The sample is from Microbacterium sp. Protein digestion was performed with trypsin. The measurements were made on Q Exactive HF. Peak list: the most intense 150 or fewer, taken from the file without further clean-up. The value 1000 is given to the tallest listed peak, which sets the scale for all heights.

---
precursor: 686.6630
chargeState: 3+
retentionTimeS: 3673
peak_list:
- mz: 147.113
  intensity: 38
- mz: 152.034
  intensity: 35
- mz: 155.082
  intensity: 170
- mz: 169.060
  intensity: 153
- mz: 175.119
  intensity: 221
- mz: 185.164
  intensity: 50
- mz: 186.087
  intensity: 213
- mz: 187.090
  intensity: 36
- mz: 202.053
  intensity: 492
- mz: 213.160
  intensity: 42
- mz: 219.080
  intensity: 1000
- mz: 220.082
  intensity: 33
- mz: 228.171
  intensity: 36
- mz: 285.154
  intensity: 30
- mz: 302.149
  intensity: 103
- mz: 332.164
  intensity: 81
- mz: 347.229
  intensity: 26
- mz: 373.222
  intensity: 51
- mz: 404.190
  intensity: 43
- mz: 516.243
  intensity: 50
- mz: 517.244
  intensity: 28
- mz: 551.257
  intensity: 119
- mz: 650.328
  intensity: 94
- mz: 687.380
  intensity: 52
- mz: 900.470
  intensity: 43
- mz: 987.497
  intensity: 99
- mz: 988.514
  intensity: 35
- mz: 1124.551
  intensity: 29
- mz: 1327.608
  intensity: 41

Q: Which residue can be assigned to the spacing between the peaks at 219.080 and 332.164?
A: The two peaks differ by 113.084; this matches leucine or isoleucine (L/I), residue mass 113.084.

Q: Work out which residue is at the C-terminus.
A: R (arginine).

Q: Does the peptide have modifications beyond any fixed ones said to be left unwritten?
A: Yes (oxidation on M2).

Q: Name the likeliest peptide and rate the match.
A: AM(ox)IPGFVDSHSHLVFGGDR
Confidence in the match: 90%

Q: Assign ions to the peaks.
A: {"219.08": "b2", "175.12": "y1", "155.08": "b2-CH4SO", "551.26": "y5", "302.15": "internal-PGF", "987.50": "y9", "650.33": "y6", "332.16": "b3", "516.24": "internal-PGFVD", "185.16": "internal-LV-CO", "404.19": "y4", "900.47": "y8", "213.16": "internal-LV", "220.08": "b2 13C", "1124.55": "y10", "517.24": "internal-PGFVD 13C"}

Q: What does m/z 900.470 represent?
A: m/z 900.470 is due to y8, that is, the last 8 residues (HLVFGGDR), charge 1+.

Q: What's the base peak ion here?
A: At m/z 219.080: b2, corresponding to the first 2 residues (AM), charge 1+.

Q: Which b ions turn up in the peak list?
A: b2 and b3.